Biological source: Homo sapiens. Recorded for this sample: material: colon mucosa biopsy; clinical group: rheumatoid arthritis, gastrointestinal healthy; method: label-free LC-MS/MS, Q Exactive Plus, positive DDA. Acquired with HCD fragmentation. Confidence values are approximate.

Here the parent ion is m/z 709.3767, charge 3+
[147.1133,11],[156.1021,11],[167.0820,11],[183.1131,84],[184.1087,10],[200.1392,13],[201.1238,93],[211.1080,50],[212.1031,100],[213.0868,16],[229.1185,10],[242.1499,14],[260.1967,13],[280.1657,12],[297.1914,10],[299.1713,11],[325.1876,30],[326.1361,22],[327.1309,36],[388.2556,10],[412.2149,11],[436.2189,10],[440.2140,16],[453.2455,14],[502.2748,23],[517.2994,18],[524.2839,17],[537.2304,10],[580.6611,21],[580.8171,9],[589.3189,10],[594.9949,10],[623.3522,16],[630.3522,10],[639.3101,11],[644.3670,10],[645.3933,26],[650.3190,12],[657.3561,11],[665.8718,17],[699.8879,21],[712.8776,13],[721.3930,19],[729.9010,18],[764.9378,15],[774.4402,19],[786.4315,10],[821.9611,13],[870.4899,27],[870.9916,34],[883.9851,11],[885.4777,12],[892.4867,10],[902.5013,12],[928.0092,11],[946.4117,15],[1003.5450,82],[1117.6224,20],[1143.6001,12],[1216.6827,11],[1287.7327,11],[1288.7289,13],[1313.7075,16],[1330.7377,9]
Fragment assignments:
| m/z | ion |
|---|---|
| 147.11 | y1 |
| 184.11 | internal-PN-28 |
| 201.12 | a2 |
| 211.11 | b2-18 |
| 212.10 | internal-PN |
| 213.09 | internal-DP |
| 229.12 | b2 |
| 242.15 | internal-IQ |
| 260.20 | y2 |
| 299.17 | internal-QAV |
| 325.19 | internal-PNI |
| 326.14 | b3-18 |
| 327.13 | internal-DPN |
| 388.26 | y3 |
| 440.21 | internal-DPNI |
| 453.25 | internal-PNIQ |
| 502.27 | y8^2 |
| 517.30 | y4 |
| 524.28 | internal-PNIQA |
| 537.23 | b5-18 |
| 580.82 | y9^2 |
| 594.99 | y15^3 |
| 623.35 | internal-PNIQAV |
| 630.35 | y10^2 |
| 645.39 | y5 |
| 650.32 | b6-18 |
| 657.36 | y11-17^2 |
| 665.87 | y11^2 |
| 721.39 | y12-17^2 |
| 729.90 | y12^2 |
| 774.44 | y6 |
| 885.48 | y7-17 |
| 902.50 | y7 |
| 1003.55 | y8 |
| 1143.60 | y9-17 |
| 1313.71 | y11-17 |
| 1330.74 | y11 |
Best candidate: EVDPNIQAVR[Deamidated]TQEKEQIK
Confidence in the match: 90%
Could also be: EVDPNIQAVRTQ[Deamidated]EKEQIK (5%)
The site of the modification is ambiguous.
PTMs: citrullination on R10
Error: +3.2 ppm
Matched intensity: 65%
Source protein: Keratin, type II cytoskeletal 8 (KRT8, P05787)
Precursor neutral mass: 2125.108 Da
Order not fixed by the main ion series: E1-V2, P4-I6